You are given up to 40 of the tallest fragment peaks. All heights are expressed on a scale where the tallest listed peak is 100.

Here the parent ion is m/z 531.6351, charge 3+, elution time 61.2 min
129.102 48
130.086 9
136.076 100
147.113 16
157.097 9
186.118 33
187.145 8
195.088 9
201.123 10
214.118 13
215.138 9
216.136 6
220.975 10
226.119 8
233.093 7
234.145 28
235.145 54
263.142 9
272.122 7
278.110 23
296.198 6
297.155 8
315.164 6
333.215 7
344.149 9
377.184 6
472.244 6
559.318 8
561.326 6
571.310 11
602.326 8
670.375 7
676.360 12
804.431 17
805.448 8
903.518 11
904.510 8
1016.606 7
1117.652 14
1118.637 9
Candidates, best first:
1) VYNVTLVKDEVVSK	confident, 99%
Modifications: none
Formula: C72H121N17O23
Explained intensity: 66%
Cleavages seen: 10 of 13
From protein: Immunoglobulin A1 protease (iga, Q97QP7)
Location: 1094-1107
Measured neutral mass: 1591.883 Da
Order taken from the database: V1-Y2, V7-K8, E10-V11
Identified fragments: imm Y 136.076, a2 235.145, y1-H2O 129.102, y2 234.145, y1 147.113, y10 1117.652, NV internal 214.118, y6 676.360, y8 903.518, VT internal 201.123, TL internal 215.138, DEV internal 344.149, b2 263.142, y1-NH3 130.086, TL-CO internal 187.145, y3 333.215, y9 1016.606, y2-H2O 216.136, b3 377.184, y5 561.326, VKDE internal 472.244

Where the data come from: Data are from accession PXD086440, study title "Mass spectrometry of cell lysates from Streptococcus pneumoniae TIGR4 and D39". Species listed for the study: Streptococcus pneumoniae TIGR4 and Streptococcus pneumoniae D39. Sample conditions: strain: TIGR4; genotype: wild type; material: cell lysate; extract: size-exclusion fractions 4-5, >10 kDa, SDS-PAGE band. Proteins were digested with trypsin. The mass spectrometer was Q Exactive HF.